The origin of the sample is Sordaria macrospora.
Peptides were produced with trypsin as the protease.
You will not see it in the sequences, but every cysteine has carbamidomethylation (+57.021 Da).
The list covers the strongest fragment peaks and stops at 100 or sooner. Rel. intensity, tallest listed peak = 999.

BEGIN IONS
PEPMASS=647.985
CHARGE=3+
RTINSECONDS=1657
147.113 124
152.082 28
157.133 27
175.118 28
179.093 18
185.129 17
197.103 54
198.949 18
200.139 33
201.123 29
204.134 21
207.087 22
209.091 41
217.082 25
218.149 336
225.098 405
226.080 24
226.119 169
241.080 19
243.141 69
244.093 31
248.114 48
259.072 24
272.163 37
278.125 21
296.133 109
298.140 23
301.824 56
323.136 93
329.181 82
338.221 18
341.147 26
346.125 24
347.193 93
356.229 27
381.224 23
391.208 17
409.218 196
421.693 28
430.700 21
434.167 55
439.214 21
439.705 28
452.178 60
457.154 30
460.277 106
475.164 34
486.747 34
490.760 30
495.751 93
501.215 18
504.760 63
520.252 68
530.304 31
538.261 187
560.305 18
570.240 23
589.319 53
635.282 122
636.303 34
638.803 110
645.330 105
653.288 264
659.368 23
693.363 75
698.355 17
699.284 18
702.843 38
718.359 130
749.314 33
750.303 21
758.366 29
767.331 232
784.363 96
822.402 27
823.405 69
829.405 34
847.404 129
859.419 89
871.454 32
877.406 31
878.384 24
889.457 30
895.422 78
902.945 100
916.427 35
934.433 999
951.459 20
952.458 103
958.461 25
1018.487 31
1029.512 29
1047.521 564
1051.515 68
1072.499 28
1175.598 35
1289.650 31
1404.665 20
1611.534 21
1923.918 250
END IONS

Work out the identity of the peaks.
147.113 y1
218.149 y2
347.193 y3
460.277 y4
589.319 y5
718.359 y6
847.404 y7
934.433 y8
1047.521 y9
1175.598 y10
1289.650 y11
645.330 y11^2
1404.665 y12
702.843 y12^2
859.419 y15^2
902.945 y16^2
225.098 b2
296.133 b3
409.218 b4
538.261 b5
653.288 b6
767.331 b7
895.422 b8
504.760 b9^2
200.139 y2-H2O
201.123 y2-NH3
329.181 y3-H2O
829.405 y7-H2O
916.427 y8-H2O
1029.512 y9-H2O
758.366 y13-H2O^2
207.087 b2-H2O
278.125 b3-H2O
391.208 b4-H2O
520.252 b5-H2O
635.282 b6-H2O
749.314 b7-H2O
750.303 b7-NH3
877.406 b8-H2O
878.384 b8-NH3
439.214 b8-H2O^2
439.705 b8-NH3^2
495.751 b9-H2O^2
197.103 a2
381.224 a4
157.133 AL-CO internal
185.129 AL internal
217.082 SE internal
346.125 SEE internal
356.229 NKL internal
475.164 SEEE internal
501.215 EEEL internal

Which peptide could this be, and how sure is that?
HSALEN(deam)NKLSEEELEAK [very strong]